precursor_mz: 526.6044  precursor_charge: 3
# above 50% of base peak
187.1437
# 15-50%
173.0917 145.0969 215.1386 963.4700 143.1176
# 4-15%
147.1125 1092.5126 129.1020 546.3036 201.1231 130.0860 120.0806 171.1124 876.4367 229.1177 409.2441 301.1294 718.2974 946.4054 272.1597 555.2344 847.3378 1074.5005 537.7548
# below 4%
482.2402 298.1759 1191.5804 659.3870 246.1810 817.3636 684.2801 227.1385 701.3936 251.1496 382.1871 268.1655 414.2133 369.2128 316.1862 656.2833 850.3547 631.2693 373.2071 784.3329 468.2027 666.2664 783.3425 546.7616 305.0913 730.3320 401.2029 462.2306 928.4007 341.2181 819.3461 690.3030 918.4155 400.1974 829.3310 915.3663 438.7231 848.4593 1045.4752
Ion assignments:
147.1125 → y1
246.1810 → y2
409.2441 → y3
546.3036 → y4
659.3870 → y5
876.4367 → y7
438.7231 → y7++
963.4700 → y8
482.2402 → y8++
1092.5126 → y9
546.7616 → y9++
1191.5804 → y10
215.1386 → b2
316.1862 → b3
129.1020 → y1-H2O
130.0860 → y1-NH3
1074.5005 → y9-H2O
537.7548 → y9-H2O++
298.1759 → b3-H2O
369.2128 → b4-H2O
187.1437 → a2
143.1176 → internal AV-CO
145.0969 → internal TA-CO
171.1124 → internal AV
173.0917 → internal TA
201.1231 → internal VE-CO
229.1177 → internal VE
251.1496 → internal IH
272.1597 → internal TAV
301.1294 → internal HY
305.0913 → internal SGC(+57.02)
400.1974 → internal HYV
401.2029 → internal TAVE
414.2133 → internal IHY
468.2027 → internal GC(+57.02)IH
Peptide matches:
1. TLTAVESGC(+57.02)IHYVK 99%
PTMs: carbamidomethylation on C9
Chemical formula: C69H112N18O22S
Monoisotopic mass: 1576.7919 Da
Precursor error: -0.4 ppm
Matched intensity: 83%
Backbone bonds with an ion: 11 of 13
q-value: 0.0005
Observed mass: 1576.791 Da
Peptide ends: one end was not made by the enzyme
Stretches of unproven order: T1-L2, G8-C9

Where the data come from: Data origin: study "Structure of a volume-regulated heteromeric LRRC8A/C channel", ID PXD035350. Species in the dataset: Homo sapiens and Mus musculus. Enzymatic digestion was performed using trypsin. Instrument used: Orbitrap Exploris 480.